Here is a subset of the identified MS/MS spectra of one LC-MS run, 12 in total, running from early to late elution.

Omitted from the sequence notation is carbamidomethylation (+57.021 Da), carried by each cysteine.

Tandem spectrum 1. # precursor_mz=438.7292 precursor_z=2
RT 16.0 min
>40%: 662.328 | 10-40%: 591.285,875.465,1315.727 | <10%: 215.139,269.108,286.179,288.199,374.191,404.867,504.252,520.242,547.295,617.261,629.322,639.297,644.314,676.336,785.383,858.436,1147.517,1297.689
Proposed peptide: TIASSQNR
Conf.: probable
PTMs: none
Precursor mass error: -2.6 ppm
Intensity explained: 55%
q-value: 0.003
Species: Xenopus laevis
Observed mass: 875.444 Da
Matched peaks: {"y4": 504.25, "y5": 591.29, "y6": 662.33, "b2": 215.14, "b3": 286.18, "y6-H2O": 644.31}

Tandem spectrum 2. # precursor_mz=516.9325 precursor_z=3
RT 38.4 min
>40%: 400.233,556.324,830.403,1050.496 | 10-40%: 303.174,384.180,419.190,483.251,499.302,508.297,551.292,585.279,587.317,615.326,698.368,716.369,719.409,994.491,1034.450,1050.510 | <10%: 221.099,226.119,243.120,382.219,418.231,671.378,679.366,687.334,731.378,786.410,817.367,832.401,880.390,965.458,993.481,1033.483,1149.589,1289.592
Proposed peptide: LTRDETNYGVPQR
Conf.: confident
PTMs: none
Precursor mass error: +4.2 ppm
Intensity explained: 59%
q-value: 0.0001
Observed mass: 1547.776 Da
Matched peaks: {"y2": 303.17, "y3": 400.23, "y4": 499.30, "y5": 556.32, "b5": 615.33, "b6": 716.37, "b7": 830.40, "b8": 993.48, "b9": 1050.50, "b9-NH3": 1033.48, "a5": 587.32, "PQ internal": 226.12}

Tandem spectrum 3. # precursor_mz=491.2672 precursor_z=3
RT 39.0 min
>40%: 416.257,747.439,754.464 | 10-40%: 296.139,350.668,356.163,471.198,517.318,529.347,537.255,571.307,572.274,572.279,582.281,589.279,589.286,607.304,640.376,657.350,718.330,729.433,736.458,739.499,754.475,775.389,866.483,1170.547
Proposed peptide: TKDSGTQPQLQIR
Conf.: probable
PTMs: none
Precursor mass error: +0.5 ppm
Intensity explained: 37%
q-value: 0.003
Observed mass: 1470.780 Da
Matched peaks: {"y3": 416.26, "y4": 529.35, "y6": 754.46, "b7": 718.33, "y5-NH3": 640.38, "b6-H2O": 572.27, "b7-H2O++": 350.67}

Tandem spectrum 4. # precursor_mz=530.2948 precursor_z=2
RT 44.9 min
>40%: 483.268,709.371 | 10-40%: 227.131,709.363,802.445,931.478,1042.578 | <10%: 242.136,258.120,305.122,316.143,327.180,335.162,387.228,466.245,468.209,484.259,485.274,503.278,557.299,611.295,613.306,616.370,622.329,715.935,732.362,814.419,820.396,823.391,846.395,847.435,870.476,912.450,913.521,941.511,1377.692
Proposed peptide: KEWLQEVK
Conf.: probable
PTMs: none
Precursor mass error: -0.9 ppm
Intensity explained: 15%
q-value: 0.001
Observed mass: 1058.575 Da
Matched peaks: {"y4": 503.28, "y5": 616.37, "y6": 802.45, "y7": 931.48, "y7++": 466.25, "b4": 557.30, "b6": 814.42, "y4-H2O": 485.27}

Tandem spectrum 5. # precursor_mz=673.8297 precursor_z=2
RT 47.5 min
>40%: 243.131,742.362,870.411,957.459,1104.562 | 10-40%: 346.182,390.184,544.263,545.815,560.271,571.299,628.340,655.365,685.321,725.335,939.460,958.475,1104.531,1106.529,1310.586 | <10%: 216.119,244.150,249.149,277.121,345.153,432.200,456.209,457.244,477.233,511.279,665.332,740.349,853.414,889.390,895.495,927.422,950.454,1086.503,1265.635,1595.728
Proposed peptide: LEFSQGGGPQGGGR
Conf.: probable
PTMs: none
Precursor mass error: +5.5 ppm
Intensity explained: 48%
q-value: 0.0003
Observed mass: 1345.645 Da
Matched peaks: {"y4": 346.18, "y6": 571.30, "y9": 742.36, "y10": 870.41, "y11": 957.46, "y12": 1104.53, "b2": 243.13, "b4": 477.23, "y9-NH3": 725.34, "y12-H2O": 1086.50, "EF internal": 277.12}

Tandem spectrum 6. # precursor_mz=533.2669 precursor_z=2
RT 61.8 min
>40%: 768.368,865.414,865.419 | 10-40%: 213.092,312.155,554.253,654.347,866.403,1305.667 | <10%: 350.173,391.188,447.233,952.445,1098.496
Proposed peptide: SIPDVYSER
Conf.: probable
PTMs: none
Precursor mass error: +5.1 ppm
Intensity explained: 44%
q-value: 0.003
Species: Xenopus laevis
Observed mass: 1064.519 Da
Matched peaks: {"y3": 391.19, "y4": 554.25, "y7": 865.41, "PDV internal": 312.16, "VYS internal": 350.17}

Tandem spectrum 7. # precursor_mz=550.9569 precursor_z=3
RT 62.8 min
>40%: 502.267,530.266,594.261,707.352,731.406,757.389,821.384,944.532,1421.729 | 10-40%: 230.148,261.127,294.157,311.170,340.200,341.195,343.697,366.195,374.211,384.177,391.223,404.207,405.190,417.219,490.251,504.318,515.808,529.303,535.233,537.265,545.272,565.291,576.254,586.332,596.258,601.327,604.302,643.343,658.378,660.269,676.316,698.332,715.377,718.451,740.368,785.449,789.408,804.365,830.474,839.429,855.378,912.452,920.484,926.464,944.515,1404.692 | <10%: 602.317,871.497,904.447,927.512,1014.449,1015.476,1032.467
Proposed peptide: TKPYIQVNIGDQM[Oxidation]K
Conf.: probable
PTMs: oxidation on M13
Precursor mass error: +2.5 ppm
Intensity explained: 39%
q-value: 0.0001
Species: Xenopus laevis
Observed mass: 1649.849 Da
Matched peaks: {"y5": 594.26, "y7": 821.38, "y12": 1421.73, "b2": 230.15, "b6": 731.41, "b7": 830.47, "b8": 944.52, "b9++": 529.30, "y5-H2O": 576.25, "y6-CH4SO": 643.34, "y7-NH3": 804.37, "y12-NH3": 1404.69, "b5-NH3": 586.33, "precursor-NH3+++": 545.27, "PYIQ internal": 502.27, "PYIQVN internal": 715.38}

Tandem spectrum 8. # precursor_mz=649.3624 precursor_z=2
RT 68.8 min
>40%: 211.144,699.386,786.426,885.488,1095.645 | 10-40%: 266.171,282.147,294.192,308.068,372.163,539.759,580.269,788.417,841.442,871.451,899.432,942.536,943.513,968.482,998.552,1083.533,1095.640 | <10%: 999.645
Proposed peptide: TTPLVSPSVSPGR
Conf.: probable
PTMs: none
Precursor mass error: +5.0 ppm
Intensity explained: 56%
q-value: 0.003
Observed mass: 1296.710 Da
Matched peaks: {"y7": 699.39, "y8": 786.43, "y9": 885.49, "y10": 998.55, "b3-H2O": 282.15, "PL internal": 211.14}

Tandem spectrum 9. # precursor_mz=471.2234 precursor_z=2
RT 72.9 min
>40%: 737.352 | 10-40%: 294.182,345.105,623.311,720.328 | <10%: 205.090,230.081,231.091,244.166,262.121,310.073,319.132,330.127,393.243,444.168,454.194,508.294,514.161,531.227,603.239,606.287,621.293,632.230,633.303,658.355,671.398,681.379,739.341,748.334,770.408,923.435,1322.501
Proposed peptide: GFNDDVFK
Conf.: confident
PTMs: none
Precursor mass error: +3.4 ppm
Intensity explained: 65%
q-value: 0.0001
Observed mass: 940.432 Da
Matched peaks: {"y2": 294.18, "y3": 393.24, "y5": 623.31, "y6": 737.35, "y5-NH3": 606.29, "y6-NH3": 720.33, "FN internal": 262.12, "DDV internal": 330.13, "NDD internal": 345.11}

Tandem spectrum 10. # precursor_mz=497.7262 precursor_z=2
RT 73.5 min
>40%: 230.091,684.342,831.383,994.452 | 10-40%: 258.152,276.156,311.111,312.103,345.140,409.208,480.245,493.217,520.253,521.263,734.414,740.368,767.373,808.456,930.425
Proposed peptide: YM[Oxidation]FNFEK
Conf.: probable
PTMs: oxidation on M2
Precursor mass error: +11.3 ppm
Intensity explained: 32%
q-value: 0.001
Observed mass: 993.438 Da
Matched peaks: {"y2": 276.16, "y5": 684.34, "y6": 831.38, "b2": 311.11, "y6-CH4SO": 767.37}

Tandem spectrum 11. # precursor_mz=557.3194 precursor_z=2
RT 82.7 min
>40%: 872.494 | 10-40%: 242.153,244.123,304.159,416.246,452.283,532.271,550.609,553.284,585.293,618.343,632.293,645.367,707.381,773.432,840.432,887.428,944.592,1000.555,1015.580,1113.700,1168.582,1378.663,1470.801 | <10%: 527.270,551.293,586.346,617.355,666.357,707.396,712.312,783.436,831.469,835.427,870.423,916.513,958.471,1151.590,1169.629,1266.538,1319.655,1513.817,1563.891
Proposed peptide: LQVQLIDER
Conf.: confident
PTMs: none
Precursor mass error: +4.7 ppm
Intensity explained: 37%
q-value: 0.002
Species: Xenopus laevis
Observed mass: 1112.624 Da
Matched peaks: {"y2": 304.16, "y4": 532.27, "y5": 645.37, "y6": 773.43, "y7": 872.49, "y8": 1000.56, "b2": 242.15}

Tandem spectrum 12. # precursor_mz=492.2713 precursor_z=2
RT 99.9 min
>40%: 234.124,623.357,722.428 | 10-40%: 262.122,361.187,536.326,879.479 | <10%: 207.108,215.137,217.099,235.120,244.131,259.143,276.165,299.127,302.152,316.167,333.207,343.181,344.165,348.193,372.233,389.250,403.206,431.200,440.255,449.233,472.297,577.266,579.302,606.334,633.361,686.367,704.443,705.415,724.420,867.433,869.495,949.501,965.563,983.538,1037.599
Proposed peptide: NFVSFITR
Conf.: confident
PTMs: none
Precursor mass error: +4.5 ppm
Intensity explained: 80%
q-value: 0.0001
Species: Xenopus laevis
Observed mass: 982.528 Da
Matched peaks: {"y2": 276.17, "y3": 389.25, "y4": 536.33, "y5": 623.36, "y6": 722.43, "y7": 869.50, "b2": 262.12, "b3": 361.19, "y2-NH3": 259.14, "y3-NH3": 372.23, "y5-NH3": 606.33, "b3-H2O": 343.18, "b3-NH3": 344.17, "b4-NH3": 431.20, "a2": 234.12, "precursor": 983.54, "SFI internal": 348.19}

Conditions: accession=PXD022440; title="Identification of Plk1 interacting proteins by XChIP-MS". Biological source: Xenopus laevis. Formaldehyde cross-linked nuclei, sonication, immunoprecipitation with anti-Plk1 or pre-immune serum on protein A Sepharose, short SDS-PAGE, in-gel trypsin digestion; nanoRSLC C18 75 cm, 180 min gradient, TripleTOF 4600, DDA top 20 CID. Recorded for this sample: material: chromatin immunoprecipitate from sperm nuclei replicated in egg extract; extract: formaldehyde cross-linked chromatin immunoprecipitation, in-gel tryptic digest. Enzyme used for proteolysis: trypsin. Acquisition was done on TripleTOF 4600.